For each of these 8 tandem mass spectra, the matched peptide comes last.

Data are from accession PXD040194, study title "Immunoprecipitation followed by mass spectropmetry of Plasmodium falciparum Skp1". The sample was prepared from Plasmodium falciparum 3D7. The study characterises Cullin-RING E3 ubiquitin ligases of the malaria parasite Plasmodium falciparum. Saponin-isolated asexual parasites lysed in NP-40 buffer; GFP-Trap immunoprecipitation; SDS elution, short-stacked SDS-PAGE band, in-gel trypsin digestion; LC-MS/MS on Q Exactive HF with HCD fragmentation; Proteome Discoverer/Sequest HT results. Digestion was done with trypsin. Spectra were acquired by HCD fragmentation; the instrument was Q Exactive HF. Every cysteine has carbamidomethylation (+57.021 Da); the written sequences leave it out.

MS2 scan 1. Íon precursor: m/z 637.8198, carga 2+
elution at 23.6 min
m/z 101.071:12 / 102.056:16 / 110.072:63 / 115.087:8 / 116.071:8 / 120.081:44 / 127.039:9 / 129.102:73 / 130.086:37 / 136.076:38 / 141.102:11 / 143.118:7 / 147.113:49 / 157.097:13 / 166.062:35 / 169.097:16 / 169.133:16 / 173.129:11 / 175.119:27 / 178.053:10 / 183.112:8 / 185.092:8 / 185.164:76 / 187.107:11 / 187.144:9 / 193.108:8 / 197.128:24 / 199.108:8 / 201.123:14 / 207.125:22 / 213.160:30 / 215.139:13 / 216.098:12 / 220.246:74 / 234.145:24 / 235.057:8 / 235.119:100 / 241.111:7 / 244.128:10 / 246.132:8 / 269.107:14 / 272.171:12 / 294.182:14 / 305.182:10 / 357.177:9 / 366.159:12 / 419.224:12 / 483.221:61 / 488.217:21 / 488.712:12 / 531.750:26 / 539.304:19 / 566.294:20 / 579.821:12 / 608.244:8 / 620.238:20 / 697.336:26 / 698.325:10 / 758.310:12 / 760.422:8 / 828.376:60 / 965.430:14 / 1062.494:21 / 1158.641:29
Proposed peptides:
- VLPHMMFNASK, secure, 99%
Monoisotopic mass: 1273.6311 Da
Error: -4.8 ppm
From protein: Eukaryotic translation initiation factor 3 subunit K (PF3D7_0310600.1, Q9NFE6)
Peak labels: 110.072 is immonium H, 120.081 is immonium F, 129.102 is y1-H2O, 130.086 is y1-NH3, 147.113 is y1, 185.164 is a2, 213.160 is b2, 234.145 is y2, 305.182 is y3, 366.159 is PHM internal, 419.224 is y4, 483.221 is y8++, 531.750 is y9++, 566.294 is y5, 697.336 is y6, 758.310 is PHMMFN internal, 828.376 is y7, 965.430 is y8, 1062.494 is y9

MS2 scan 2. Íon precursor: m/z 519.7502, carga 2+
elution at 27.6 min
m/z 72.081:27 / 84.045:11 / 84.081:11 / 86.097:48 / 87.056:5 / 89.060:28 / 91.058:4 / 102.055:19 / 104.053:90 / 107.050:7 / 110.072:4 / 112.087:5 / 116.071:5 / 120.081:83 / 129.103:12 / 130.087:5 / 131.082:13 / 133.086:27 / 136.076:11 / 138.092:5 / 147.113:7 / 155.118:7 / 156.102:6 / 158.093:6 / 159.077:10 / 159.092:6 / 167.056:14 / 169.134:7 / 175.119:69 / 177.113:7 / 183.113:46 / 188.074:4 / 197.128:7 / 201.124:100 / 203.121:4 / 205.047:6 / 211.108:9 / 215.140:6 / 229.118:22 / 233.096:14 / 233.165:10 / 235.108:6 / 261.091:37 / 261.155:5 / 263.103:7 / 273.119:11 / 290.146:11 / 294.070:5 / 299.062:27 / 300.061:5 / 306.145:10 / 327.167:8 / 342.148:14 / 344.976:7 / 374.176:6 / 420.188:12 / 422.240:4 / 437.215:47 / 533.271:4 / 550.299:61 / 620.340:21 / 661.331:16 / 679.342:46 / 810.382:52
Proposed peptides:
- EVMEIFDR, secure, 99%
Monoisotopic mass: 1037.4852 Da
Error: +0.6 ppm
Peak labels: 72.081 is immonium V, 84.045 is immonium E-H2O, 86.097 is immonium L/I, 102.055 is a1, 104.053 is immonium M, 112.087 is immonium R-NH3, 120.081 is immonium F, 158.093 is y1-NH3, 175.119 is y1, 201.124 is a2, 211.108 is b2-H2O, 229.118 is b2, 233.096 is ME-CO internal, 235.108 is FD-CO internal, 261.091 is ME internal, 263.103 is FD internal, 273.119 is y2-NH3, 290.146 is y2, 342.148 is b3-H2O, 374.176 is MEI internal, 420.188 is y3-NH3, 437.215 is y3, 533.271 is y4-NH3, 550.299 is y4, 661.331 is y5-H2O, 679.342 is y5, 810.382 is y6

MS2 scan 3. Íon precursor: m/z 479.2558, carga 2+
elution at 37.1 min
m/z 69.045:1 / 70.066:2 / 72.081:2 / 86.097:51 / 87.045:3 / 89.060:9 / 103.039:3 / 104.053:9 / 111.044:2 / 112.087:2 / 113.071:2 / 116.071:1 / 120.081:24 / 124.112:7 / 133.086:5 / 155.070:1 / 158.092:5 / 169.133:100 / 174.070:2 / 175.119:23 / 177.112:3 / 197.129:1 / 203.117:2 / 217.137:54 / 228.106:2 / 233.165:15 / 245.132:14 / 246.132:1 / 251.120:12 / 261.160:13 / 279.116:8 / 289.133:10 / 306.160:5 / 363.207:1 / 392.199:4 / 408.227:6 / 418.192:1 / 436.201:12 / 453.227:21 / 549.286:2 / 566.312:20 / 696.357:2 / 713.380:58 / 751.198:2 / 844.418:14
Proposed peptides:
- LMFIFMR, secure, 99%
Monoisotopic mass: 956.4976 Da
Error: -0.6 ppm
From protein: Membrane associated histidine-rich protein 1 (PF3D7_1370300, C0H5L9)
Peak labels: 86.097 is immonium L/I, 104.053 is immonium M, 112.087 is immonium R-NH3, 120.081 is immonium F, 158.092 is y1-NH3, 175.119 is y1, 217.137 is a2, 233.165 is FI-CO internal, 245.132 is b2, 251.120 is MF-CO internal, 261.160 is FI internal, 279.116 is MF internal, 289.133 is y2-NH3, 306.160 is y2, 392.199 is b3, 408.227 is FIF internal, 436.201 is y3-NH3, 453.227 is y3, 549.286 is y4-NH3, 566.312 is y4, 696.357 is y5-NH3, 713.380 is y5, 844.418 is y6

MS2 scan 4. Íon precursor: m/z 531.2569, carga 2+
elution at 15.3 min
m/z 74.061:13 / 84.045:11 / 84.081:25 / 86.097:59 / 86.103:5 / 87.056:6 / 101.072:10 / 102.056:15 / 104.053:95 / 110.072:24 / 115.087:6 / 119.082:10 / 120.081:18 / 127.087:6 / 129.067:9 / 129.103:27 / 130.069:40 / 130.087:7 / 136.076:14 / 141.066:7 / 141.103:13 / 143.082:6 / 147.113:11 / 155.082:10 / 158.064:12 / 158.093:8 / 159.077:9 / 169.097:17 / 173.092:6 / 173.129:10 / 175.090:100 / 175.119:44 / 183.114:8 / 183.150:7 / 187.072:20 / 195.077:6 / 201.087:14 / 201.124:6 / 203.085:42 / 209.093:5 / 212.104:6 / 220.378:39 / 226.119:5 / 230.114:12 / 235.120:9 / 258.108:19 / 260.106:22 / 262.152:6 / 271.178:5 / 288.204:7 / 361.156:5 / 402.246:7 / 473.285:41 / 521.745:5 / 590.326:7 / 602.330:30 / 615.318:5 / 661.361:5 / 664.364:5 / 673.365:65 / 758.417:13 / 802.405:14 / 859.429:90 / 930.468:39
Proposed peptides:
- MAGEAEANLR, secure, 99%
Monoisotopic mass: 1060.4971 Da
Error: +2.0 ppm
From protein: Cell division cycle protein 48 homologue, putative (PF3D7_0619400, C6KT34)
Peak labels: 84.045 is immonium E-H2O, 86.097 is immonium L/I, 87.056 is immonium N, 101.072 is AG-CO internal, 102.056 is immonium E, 104.053 is immonium M, 129.067 is AG internal, 158.093 is y1-NH3, 159.077 is GE-CO internal, 173.092 is EA-CO internal, 175.090 is a2, 175.119 is y1, 187.072 is GE internal, 201.087 is EA internal, 203.085 is b2, 258.108 is AGE internal, 260.106 is b3, 271.178 is y2-NH3, 288.204 is y2, 402.246 is y3, 473.285 is y4, 602.330 is y5, 673.365 is y6, 802.405 is y7, 859.429 is y8, 930.468 is y9

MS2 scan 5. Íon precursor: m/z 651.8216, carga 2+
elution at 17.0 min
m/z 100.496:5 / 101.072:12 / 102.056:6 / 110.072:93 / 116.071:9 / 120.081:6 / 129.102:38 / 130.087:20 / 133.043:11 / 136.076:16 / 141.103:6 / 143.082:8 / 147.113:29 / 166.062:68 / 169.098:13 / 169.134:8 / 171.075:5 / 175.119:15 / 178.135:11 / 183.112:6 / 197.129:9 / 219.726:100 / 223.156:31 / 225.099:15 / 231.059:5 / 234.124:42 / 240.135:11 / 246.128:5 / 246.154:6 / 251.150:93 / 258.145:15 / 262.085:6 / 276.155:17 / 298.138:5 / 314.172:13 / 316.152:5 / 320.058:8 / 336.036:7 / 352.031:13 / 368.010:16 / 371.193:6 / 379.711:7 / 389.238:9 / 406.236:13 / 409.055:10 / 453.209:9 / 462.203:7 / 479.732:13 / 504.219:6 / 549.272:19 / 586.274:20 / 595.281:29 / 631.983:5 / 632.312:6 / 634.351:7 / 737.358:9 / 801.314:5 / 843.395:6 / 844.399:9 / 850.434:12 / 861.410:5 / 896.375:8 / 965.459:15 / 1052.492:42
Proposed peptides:
- IHSDISTCIEK, secure, 99%
Monoisotopic mass: 1301.6286 Da
Error: +0.1 ppm
From protein: Sporozoite threonine and asparagine-rich protein (PF3D7_0702300, Q8IC44)
Peak labels: 102.056 is immonium E, 110.072 is immonium H, 129.102 is y1-H2O, 130.087 is y1-NH3, 133.043 is immonium C(cam), 147.113 is y1, 223.156 is a2, 225.099 is HS internal, 251.150 is b2, 258.145 is y2-H2O, 262.085 is TC internal, 276.155 is y2, 298.138 is SDI-H2O internal, 316.152 is SDI internal, 389.238 is y3, 453.209 is b4, 462.203 is ISTC internal, 549.272 is y4, 586.274 is y10-H2O++, 595.281 is y10++, 632.312 is y5-H2O, 737.358 is y6, 850.434 is y7, 965.459 is y8, 1052.492 is y9

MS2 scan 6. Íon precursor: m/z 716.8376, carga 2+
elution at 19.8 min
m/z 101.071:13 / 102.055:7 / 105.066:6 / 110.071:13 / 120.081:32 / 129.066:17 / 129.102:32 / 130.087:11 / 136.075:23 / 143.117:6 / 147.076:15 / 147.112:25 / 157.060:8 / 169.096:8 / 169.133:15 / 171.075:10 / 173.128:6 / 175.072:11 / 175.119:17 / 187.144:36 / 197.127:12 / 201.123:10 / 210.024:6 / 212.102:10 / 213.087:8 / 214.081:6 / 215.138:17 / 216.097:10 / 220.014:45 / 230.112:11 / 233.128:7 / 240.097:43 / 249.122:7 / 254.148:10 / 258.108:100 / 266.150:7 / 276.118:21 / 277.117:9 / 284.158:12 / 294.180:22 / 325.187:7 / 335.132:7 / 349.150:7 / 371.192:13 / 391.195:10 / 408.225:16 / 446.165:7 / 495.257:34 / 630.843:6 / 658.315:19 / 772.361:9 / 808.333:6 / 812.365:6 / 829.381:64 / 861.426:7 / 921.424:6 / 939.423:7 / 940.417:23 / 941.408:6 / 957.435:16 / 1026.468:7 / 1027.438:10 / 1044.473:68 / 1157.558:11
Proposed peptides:
- SSTLSQGNYSNFK, secure, 99%
Monoisotopic mass: 1431.6630 Da
Error: -1.7 ppm
From protein: Plasmodium RESA N-terminal domain-containing protein (PF3D7_1401600, Q8IM73)
Peak labels: 101.071 is immonium Q, 120.081 is immonium F, 129.102 is y1-H2O, 130.087 is y1-NH3, 136.075 is immonium Y, 147.076 is a2, 147.112 is y1, 157.060 is b2-H2O, 173.128 is LS-CO internal, 175.072 is b2, 187.144 is TL-CO internal, 197.127 is TL-H2O internal, 201.123 is LS internal, 215.138 is TL internal, 216.097 is SQ internal, 258.108 is b3-H2O, 276.118 is b3, 294.180 is y2, 335.132 is GNY internal, 349.150 is SNF internal, 371.192 is b4-H2O, 391.195 is y3-NH3, 408.225 is y3, 495.257 is y4, 658.315 is y5, 772.361 is y6, 812.365 is y7-NH3, 829.381 is y7, 939.423 is y8-H2O, 940.417 is y8-NH3, 957.435 is y8, 1026.468 is y9-H2O, 1027.438 is y9-NH3, 1044.473 is y9, 1157.558 is y10

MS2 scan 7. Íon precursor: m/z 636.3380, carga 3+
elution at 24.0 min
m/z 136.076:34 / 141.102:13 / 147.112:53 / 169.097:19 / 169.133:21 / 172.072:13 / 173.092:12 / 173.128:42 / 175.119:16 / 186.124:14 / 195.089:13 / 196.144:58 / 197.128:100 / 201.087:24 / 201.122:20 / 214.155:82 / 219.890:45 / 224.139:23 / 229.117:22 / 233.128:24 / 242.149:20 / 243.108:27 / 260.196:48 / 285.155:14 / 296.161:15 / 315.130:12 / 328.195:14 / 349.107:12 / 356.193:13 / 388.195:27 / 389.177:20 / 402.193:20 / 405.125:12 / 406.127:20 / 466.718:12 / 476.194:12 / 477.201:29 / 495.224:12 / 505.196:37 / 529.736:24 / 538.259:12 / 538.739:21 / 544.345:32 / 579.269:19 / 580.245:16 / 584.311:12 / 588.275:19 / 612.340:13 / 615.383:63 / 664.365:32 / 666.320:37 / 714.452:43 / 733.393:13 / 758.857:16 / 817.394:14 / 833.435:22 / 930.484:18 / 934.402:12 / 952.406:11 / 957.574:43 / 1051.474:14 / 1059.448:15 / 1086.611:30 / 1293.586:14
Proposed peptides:
- QIAENAGHEGSVVAGNILK, secure, 99%
Monoisotopic mass: 1905.9908 Da
Error: +0.7 ppm
From protein: Heat shock protein 60 (PF3D7_1015600, Q8IJN9)
Peak labels: 147.112 is y1, 172.072 is GN internal, 173.092 is AE-CO internal, 195.089 is GH internal, 201.087 is AE internal, 214.155 is a2, 224.139 is b2-H2O, 242.149 is b2, 243.108 is NAG internal, 260.196 is y2, 285.155 is GNI internal, 296.161 is b3-NH3, 315.130 is AEN internal, 356.193 is AGNI internal, 402.193 is b8-H2O++, 466.718 is b9-H2O++, 495.224 is b10-H2O++, 538.259 is b5-H2O, 538.739 is b11-H2O++, 544.345 is y5, 588.275 is b12-H2O++, 612.340 is y12++, 615.383 is y6, 666.320 is b7-H2O, 714.452 is y7, 733.393 is y15++, 758.857 is b16-H2O++, 833.435 is y17++, 957.574 is y10, 1086.611 is y11

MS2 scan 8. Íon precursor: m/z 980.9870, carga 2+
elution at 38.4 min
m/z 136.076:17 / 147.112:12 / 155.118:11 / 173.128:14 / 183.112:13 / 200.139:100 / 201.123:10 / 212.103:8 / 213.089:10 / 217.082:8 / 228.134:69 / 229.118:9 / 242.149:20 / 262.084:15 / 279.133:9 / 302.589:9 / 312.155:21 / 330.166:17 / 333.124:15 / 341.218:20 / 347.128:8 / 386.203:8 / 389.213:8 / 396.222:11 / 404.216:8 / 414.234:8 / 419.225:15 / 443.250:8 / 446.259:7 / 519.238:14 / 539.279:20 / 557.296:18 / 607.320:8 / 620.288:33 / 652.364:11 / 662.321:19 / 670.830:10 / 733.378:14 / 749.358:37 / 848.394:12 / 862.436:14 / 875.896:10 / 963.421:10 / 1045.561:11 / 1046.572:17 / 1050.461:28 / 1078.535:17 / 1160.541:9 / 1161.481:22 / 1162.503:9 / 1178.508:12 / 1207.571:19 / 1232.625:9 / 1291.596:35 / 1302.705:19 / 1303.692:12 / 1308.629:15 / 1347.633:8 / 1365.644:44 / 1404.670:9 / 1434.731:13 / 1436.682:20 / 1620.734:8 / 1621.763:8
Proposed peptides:
- NIIDTILQSDDITDEQK, secure, 99%
Monoisotopic mass: 1959.9637 Da
Error: -2.2 ppm
From protein: Rhoptry-associated leucine zipper-like protein 1 (PF3D7_0722200, Q8IBN1)
Peak labels: 147.112 is y1, 200.139 is a2, 201.123 is ID-CO internal, 217.082 is DT internal, 228.134 is b2, 229.118 is ID internal, 242.149 is LQ internal, 312.155 is IDT-H2O internal, 330.166 is IDT internal, 341.218 is b3, 386.203 is y3-H2O, 404.216 is y3, 443.250 is IIDT internal, 519.238 is y4, 539.279 is b5-H2O, 557.296 is b5, 620.288 is y5, 652.364 is b6-H2O, 733.378 is y6, 848.394 is y7, 963.421 is y8, 1050.461 is y9, 1161.481 is y10-NH3, 1178.508 is y10, 1291.596 is y11, 1404.670 is y12, 1620.734 is y14